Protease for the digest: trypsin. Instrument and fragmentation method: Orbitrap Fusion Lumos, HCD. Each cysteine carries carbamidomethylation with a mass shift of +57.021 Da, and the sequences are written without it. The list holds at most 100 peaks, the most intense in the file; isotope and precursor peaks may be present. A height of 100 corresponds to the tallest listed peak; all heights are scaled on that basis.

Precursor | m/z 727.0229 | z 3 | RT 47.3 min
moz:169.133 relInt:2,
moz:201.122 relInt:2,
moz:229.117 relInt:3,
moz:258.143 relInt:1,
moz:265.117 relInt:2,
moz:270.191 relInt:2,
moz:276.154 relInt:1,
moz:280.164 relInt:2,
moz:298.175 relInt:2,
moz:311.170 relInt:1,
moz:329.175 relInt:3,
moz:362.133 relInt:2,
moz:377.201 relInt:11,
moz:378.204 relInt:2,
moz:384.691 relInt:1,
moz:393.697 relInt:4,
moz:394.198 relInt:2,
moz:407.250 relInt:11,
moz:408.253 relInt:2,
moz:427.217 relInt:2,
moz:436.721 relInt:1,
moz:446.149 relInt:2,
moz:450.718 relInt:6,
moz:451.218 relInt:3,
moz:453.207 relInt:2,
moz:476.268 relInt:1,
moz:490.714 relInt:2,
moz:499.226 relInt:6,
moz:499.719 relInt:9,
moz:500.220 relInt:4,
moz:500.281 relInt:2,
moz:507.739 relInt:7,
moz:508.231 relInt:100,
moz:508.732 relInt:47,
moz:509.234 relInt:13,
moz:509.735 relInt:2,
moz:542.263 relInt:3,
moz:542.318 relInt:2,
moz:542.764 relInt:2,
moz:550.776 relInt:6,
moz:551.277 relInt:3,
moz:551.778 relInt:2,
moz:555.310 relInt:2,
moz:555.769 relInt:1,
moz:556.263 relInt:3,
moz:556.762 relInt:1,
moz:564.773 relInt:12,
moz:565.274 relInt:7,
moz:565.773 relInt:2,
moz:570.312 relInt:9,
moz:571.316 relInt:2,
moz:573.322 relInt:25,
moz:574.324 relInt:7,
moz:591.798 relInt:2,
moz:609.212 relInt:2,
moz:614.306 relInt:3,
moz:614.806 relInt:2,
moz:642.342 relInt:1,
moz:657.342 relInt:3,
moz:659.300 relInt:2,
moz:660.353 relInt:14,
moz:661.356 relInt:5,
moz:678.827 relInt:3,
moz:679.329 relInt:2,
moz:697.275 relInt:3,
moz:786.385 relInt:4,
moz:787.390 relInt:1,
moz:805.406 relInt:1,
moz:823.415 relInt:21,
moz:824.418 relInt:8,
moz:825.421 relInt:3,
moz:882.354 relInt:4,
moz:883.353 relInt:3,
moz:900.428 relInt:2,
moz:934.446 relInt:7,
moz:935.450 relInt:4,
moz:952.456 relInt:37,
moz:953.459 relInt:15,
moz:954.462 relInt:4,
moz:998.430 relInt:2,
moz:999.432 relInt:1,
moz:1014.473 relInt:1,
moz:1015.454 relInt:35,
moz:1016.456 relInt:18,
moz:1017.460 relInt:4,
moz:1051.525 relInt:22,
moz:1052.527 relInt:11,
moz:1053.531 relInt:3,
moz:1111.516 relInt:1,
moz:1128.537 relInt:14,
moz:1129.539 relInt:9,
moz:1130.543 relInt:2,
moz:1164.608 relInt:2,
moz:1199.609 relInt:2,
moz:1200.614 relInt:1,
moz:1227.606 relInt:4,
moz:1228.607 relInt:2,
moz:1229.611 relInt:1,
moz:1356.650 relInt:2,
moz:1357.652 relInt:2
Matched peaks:
y2+: 276.154
y3+: 377.201
y4+: 476.268
y5+: 573.322
y6+: 660.353
y7+: 823.415
y8+: 952.456
y9+: 1051.525
y10+: 1164.608
b2+: 270.191
b3+: 407.250
b4+: 570.312
b5+: 657.342
b5++: 329.175
b6+: 786.385
b6++: 393.697
b7+: 900.428
b7++: 450.718
b8+: 1015.454
b8++: 508.231
b9+: 1128.537
b9++: 564.773
b10+: 1227.606
b10++: 614.306
b11+: 1356.650
b11++: 678.827
y2-H2O+: 258.143
y5-H2O+: 555.310
y6-H2O+: 642.342
y7-H2O+: 805.406
y8-H2O+: 934.446
b6-H2O++: 384.691
b8-NH3+: 998.430
b8-H2O++: 499.226
b8-NH3++: 499.719
b9-NH3+: 1111.516
b9-H2O++: 555.769
b9-NH3++: 556.263
a4+: 542.318
a10+: 1199.609
int. VT: 201.122
int. DL: 229.117
int. PVT-H2O: 280.164
int. PVT: 298.175
int. PVTE: 427.217
int. SQ(deam)ND: 446.149
y3+ isotope: 378.204
b6++ isotope: 394.198
b3+ isotope: 408.253
b7++ isotope: 451.218
b8-NH3++ isotope: 500.220
b8++ isotope: 508.732
b8++ 2nd isotope: 509.234
b8++ 3rd isotope: 509.735
b9-NH3++ isotope: 556.762
b9++ isotope: 565.274
b9++ 2nd isotope: 565.773
b4+ isotope: 571.316
y5+ isotope: 574.324
b10++ isotope: 614.806
y6+ isotope: 661.356
b11++ isotope: 679.329
b6+ isotope: 787.390
y7+ isotope: 824.418
y7+ 2nd isotope: 825.421
y8-H2O+ isotope: 935.450
y8+ isotope: 953.459
y8+ 2nd isotope: 954.462
b8-NH3+ isotope: 999.432
b8+ isotope: 1016.456
b8+ 2nd isotope: 1017.460
y9+ isotope: 1052.527
y9+ 2nd isotope: 1053.531
b9+ isotope: 1129.539
b9+ 2nd isotope: 1130.543
a10+ isotope: 1200.614
b10+ isotope: 1228.607
b10+ 2nd isotope: 1229.611
b11+ isotope: 1357.652
Call: RIHYSQ(deam)NDLVEYSPVTEK
Match probability: 0.98
PTMs: deamidation on Q6 | Monoisotopic mass: 2178.0593 Da | Precursor mass error: -5.7 ppm | Share of listed intensity explained: 92% | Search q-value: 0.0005 | Observed mass: 2178.047 Da | Order taken from the database: R1-I2, E17-K18